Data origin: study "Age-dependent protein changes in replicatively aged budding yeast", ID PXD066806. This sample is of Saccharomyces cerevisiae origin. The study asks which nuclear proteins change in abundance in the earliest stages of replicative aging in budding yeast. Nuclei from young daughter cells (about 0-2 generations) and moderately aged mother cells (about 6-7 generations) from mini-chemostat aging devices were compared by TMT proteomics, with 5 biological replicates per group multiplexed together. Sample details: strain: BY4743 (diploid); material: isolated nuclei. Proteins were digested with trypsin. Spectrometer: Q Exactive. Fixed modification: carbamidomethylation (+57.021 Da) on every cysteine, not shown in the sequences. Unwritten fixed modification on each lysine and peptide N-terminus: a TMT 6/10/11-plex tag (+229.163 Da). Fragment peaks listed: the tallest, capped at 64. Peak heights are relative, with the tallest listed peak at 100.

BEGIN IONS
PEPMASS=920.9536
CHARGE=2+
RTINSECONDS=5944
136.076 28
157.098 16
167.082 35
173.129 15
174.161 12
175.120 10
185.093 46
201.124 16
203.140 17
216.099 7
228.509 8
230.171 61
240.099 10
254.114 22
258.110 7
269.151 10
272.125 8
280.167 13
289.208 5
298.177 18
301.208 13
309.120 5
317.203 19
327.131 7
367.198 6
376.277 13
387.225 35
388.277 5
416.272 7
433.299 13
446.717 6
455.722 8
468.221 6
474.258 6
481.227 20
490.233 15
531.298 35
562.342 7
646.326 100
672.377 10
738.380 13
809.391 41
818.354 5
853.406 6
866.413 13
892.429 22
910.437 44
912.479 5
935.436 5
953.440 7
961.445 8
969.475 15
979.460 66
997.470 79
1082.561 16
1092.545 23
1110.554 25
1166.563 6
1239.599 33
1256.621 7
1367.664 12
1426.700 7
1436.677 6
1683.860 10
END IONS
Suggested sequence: SVDDYTSIEQSPSIA
Assignment confidence: 0.99
Not ruled out: nothing close
Modifications: only the fixed ones | Elemental formula: C76[13C]4H126N17[15N]O31 | Monoisotopic mass: 1839.8941 Da | Error: -0.8 ppm | Bonds covered: 12 of 14 | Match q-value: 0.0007 | Protein: Nucleoporin NUP157 (NUP157, P40064) | Protein positions: 1014-1028 | Protein's organism: Saccharomyces cerevisiae | Measured neutral mass: 1839.893 Da | Cleavage: one end was not made by the enzyme
Interpreted peaks: 203.140 (y2), 387.225 (y4), 474.258 (y5), 317.203 (b1), 416.272 (b2), 531.298 (b3), 646.326 (b4), 809.391 (b5), 910.437 (b6), 997.470 (b7), 1110.554 (b8), 1239.599 (b9), 1367.664 (b10), 892.429 (b6-H2O), 979.460 (b7-H2O), 1092.545 (b8-H2O), 1436.677 (b11-H2O), 289.208 (a1), 388.277 (a2), 969.475 (a7), 1082.561 (a8), 157.098 (internal SP-CO), 167.082 (internal SP-H2O), 173.129 (internal SI-CO), 185.093 (internal SP), 201.124 (internal SI), 216.099 (internal QS), 240.099 (internal EQ-H2O), 254.114 (internal SPS-H2O), 258.110 (internal EQ), 272.125 (internal SPS), 280.167 (internal PSI-H2O), 298.177 (internal PSI), 136.076 (imm(Y)), 230.171 (intact tag)